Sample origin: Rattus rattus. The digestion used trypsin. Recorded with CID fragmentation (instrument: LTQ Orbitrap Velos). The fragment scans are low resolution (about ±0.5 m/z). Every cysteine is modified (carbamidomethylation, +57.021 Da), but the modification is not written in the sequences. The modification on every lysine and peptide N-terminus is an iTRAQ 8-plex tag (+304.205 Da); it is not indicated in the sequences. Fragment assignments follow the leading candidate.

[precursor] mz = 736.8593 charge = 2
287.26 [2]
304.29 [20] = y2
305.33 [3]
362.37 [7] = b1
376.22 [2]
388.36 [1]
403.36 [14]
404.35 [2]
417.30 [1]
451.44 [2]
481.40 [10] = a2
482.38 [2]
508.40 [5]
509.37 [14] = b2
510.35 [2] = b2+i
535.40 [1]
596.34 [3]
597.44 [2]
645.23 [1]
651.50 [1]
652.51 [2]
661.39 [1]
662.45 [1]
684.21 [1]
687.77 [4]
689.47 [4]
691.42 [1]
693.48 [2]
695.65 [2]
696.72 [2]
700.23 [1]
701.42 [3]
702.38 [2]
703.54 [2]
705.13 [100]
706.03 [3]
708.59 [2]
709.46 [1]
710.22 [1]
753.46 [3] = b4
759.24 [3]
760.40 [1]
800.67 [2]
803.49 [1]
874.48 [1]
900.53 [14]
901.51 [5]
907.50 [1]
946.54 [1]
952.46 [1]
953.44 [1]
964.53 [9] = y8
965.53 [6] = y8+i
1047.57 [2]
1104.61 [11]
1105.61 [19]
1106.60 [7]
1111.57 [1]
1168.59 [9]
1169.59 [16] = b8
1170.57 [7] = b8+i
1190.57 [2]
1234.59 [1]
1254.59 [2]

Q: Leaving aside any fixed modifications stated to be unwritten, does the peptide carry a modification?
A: Yes; oxidation on M4.

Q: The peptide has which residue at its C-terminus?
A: It is arginine (R).

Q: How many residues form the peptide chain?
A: 10 amino acid residues.

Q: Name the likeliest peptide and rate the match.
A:
1) GFPM(ox)PGFDER (98%)

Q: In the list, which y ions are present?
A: y2 and y8.

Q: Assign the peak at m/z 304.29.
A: What appears at m/z 304.29 is y2, namely the last 2 residues (ER), charge 1+.